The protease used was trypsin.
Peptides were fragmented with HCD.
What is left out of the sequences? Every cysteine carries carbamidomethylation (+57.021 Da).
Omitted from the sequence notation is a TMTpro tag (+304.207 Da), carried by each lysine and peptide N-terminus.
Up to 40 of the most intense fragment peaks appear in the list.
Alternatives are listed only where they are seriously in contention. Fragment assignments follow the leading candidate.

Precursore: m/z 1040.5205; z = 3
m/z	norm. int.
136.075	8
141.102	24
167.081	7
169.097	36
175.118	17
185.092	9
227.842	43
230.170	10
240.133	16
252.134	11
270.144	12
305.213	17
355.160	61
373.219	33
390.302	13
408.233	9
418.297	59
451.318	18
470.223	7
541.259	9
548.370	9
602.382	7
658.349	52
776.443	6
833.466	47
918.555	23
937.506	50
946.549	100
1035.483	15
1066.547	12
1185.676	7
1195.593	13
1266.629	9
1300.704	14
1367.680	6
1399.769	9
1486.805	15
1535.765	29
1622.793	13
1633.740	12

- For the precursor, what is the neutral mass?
  3118.540 Da, from (m/z − 1.00728) × 3.

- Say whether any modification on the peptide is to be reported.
  Yes, record phosphorylation on S22.

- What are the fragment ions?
  946.549	b7
355.160	int. PAAD
418.297	b1
658.349	y6
937.506	y9-H3PO4
833.466	b6
169.097	int. PA
373.219	y3
1535.765	y15-H3PO4
141.102	int. PA-CO
918.555	a7
175.118	y1
305.213	cleaved tag
240.133	int. PAA
1035.483	y9
1486.805	b13
1300.704	b11
1195.593	y11-H3PO4
1622.793	y16-H3PO4
390.302	a1
1633.740	y15
270.144	int. PAT
1066.547	y10-H3PO4
252.134	int. PAT-H2O
541.259	int. PAADVS
1266.629	y12-H3PO4
1399.769	b12
185.092	int. PS
167.081	int. PS-H2O
470.223	int. PATAE
1185.676	b10
602.382	b3
1367.680	y13-H3PO4
776.443	b5

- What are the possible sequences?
  LPSSSGLPAADVSPATAEEPLS(+79.97)PSTPTR (almost certain)

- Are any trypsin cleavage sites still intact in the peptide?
  No site was missed.

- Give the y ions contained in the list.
  y1, y3, y6, y9 and y15.

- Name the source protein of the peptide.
  Zinc finger ZZ-type and EF-hand domain-containing protein 1 (ZZEF1, O43149), residues 1497 to 1524.

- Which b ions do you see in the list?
  b1, b3, b5, b6, b7, b10, b11, b12 and b13.